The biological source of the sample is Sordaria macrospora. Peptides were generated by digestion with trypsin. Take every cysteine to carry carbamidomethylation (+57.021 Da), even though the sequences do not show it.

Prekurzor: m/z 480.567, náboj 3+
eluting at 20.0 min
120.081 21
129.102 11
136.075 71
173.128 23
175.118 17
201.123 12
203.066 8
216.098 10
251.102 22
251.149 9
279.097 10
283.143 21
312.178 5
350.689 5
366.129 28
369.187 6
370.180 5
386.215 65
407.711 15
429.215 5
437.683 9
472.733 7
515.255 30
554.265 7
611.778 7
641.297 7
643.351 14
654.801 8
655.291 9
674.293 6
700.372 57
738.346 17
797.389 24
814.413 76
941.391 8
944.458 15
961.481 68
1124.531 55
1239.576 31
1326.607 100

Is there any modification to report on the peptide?
No, there is none to report.

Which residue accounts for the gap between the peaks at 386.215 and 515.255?
gap=129.040; residue=glutamate (E); residue mass=129.043

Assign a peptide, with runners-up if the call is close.
- ISDYFNGKEPNR [very strong, 99%]

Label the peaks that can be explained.
1326.607 = y(11) | 814.413 = y(7) | 136.075 = imm. Y | 961.481 = y(8) | 386.215 = y(3) | 700.372 = y(6) | 1239.576 = y(10) | 515.255 = y(4) | 366.129 = int SDY | 797.389 = y(7)-17 | 173.128 = a(2) | 251.102 = int DY-28 | 120.081 = imm. F | 175.118 = y(1) | 407.711 = y(7)(2+) | 944.458 = y(8)-17 | 643.351 = y(5) | 201.123 = b(2) | 279.097 = int DY | 655.291 = y(11)-17(2+) | 654.801 = y(11)-18(2+) | 203.066 = int SD | 554.265 = y(9)-17(2+) | 472.733 = y(8)-17(2+) | 611.778 = y(10)-17(2+) | 369.187 = y(3)-17 | 350.689 = y(6)(2+)